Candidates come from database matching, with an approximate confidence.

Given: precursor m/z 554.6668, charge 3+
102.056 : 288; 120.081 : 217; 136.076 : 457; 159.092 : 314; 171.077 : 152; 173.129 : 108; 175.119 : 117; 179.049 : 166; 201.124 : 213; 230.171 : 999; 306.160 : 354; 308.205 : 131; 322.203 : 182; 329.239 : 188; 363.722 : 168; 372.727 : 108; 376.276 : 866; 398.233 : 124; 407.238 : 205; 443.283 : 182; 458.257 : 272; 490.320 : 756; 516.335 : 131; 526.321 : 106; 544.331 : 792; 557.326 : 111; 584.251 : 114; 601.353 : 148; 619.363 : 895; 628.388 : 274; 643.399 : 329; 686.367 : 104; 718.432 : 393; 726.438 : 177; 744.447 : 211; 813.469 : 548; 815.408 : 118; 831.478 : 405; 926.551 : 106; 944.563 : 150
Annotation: y1 +K[+229.1629] = 376.276, y2 +N = 490.320, y3 +E = 619.363, y4 +V = 718.432, b1 +[+229.1629]-V = 329.239, b2 +N = 443.283, b3 +T = 544.331, b4 +V = 643.399, b5 +T = 744.447, b6 +S = 831.478, b7 +L = 944.563, y3-18 = 601.353, b3-18 = 526.321, b5-18 = 726.438, b6-18 = 813.469, b7-18 = 926.551, a3 = 516.335, internal-TV-28 = 173.129, internal-TV = 201.124, immonium E = 102.056, cleaved tag = 230.171
Candidate: [+229.1629]-VNTVTSLVENK[+229.1629] - confident, 99%
Molecular formula: C67[13C]8H130N16[15N]2O23; Calculated monoisotopic mass: 1660.9765 Da; Share of listed intensity explained: 68%; Bonds covered: 10 of 10; Species: Oreochromis niloticus; Residues the ladder does not order: none

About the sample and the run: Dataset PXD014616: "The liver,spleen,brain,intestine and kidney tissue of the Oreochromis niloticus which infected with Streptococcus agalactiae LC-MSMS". Source organism: Oreochromis niloticus niloticus. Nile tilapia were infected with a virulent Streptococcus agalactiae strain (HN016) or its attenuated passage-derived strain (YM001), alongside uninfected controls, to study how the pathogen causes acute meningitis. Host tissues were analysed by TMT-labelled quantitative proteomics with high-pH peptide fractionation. Cleaved with trypsin. Instrument: Q Exactive (fragmentation by HCD).